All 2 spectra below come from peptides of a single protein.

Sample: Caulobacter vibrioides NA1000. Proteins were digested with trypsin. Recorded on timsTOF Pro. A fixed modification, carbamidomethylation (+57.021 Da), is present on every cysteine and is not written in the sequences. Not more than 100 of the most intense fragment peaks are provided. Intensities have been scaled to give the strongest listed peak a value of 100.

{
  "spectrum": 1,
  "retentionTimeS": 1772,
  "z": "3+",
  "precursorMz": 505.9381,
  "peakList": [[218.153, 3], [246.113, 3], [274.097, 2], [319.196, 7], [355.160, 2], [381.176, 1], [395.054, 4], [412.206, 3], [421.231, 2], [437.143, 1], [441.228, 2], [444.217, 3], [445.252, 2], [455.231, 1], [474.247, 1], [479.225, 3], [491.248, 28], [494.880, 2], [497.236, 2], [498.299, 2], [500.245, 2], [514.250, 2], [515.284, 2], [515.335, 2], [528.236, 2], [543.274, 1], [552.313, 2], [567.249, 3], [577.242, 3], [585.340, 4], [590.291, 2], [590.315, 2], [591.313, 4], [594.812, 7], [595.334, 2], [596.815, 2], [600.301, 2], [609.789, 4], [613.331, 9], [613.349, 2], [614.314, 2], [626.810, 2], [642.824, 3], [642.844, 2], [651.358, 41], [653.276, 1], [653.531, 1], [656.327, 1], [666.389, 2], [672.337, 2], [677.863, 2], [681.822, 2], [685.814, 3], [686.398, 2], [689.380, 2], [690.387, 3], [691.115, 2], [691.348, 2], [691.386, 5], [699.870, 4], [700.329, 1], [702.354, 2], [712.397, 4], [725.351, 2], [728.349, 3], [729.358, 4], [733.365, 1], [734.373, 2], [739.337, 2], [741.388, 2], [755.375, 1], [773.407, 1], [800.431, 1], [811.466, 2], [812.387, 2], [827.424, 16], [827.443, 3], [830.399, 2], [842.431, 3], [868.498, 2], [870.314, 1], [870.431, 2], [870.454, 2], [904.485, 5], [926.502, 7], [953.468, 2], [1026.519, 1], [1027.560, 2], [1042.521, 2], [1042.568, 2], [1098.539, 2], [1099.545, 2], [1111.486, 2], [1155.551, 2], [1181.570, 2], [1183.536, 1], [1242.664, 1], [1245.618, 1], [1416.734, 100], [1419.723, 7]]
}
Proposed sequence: VDLERVDVVGDTAK (confident, 99%)
Ion assignments: 218.153 = y2, 319.196 = y3, 455.231 = b8-NH3++, 491.248 = y5, 500.245 = internal-ERVD, 585.340 = a5, 590.315 = y6, 594.812 = y11++, 613.331 = b5, 642.844 = y12-NH3++, 651.358 = y12++, 689.380 = y7, 699.870 = y13-H2O++, 712.397 = b6, 827.424 = b7, 926.502 = b8, 1042.568 = y10-NH3, 1416.734 = y13

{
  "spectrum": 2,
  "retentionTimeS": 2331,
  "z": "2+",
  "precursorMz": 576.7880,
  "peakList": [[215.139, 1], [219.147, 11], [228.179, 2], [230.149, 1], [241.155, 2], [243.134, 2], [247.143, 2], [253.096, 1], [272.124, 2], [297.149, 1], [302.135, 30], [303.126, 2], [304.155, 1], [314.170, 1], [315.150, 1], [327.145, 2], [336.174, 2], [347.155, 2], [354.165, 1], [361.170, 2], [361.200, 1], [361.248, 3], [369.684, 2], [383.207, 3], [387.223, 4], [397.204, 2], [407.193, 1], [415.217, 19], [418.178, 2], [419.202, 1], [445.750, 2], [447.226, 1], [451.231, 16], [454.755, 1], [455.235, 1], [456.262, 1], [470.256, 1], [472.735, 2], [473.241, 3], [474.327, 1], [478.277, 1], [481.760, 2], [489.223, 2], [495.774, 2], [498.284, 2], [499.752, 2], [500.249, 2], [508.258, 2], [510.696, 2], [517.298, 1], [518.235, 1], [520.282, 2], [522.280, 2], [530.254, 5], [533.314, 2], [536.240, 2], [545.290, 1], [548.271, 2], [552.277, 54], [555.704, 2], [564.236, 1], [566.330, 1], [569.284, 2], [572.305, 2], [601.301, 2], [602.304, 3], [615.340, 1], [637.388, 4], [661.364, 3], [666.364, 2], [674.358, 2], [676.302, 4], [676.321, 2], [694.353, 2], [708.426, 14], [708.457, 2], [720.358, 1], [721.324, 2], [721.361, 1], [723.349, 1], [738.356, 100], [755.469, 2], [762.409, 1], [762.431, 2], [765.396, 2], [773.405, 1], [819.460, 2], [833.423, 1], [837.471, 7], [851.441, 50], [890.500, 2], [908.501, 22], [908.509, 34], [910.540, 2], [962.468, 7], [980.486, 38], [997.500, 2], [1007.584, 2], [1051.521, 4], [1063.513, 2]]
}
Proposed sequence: TAELWTFER (confident, 99%)
Ion assignments: 215.139 = internal-EL-CO, 243.134 = internal-EL, 302.135 = b3, 314.170 = internal-AEL, 361.170 = y5-NH3++, 369.684 = y5++, 387.223 = a4, 397.204 = b4-H2O, 415.217 = b4, 451.231 = y3, 500.249 = internal-AELW, 552.277 = y4, 601.301 = b5, 721.324 = y5-NH3, 738.356 = y5, 833.423 = y6-H2O, 851.441 = y6, 962.468 = y7-H2O, 980.486 = y7, 1051.521 = y8

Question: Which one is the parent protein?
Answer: Tim44-like domain protein (CCNA_03857, A0A0H3CE89).

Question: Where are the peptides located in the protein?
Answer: VDLERVDVVGDTAK (134-147), TAELWTFER (173-181).

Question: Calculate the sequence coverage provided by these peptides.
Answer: Residue count: 23 covered of 200 total (12%).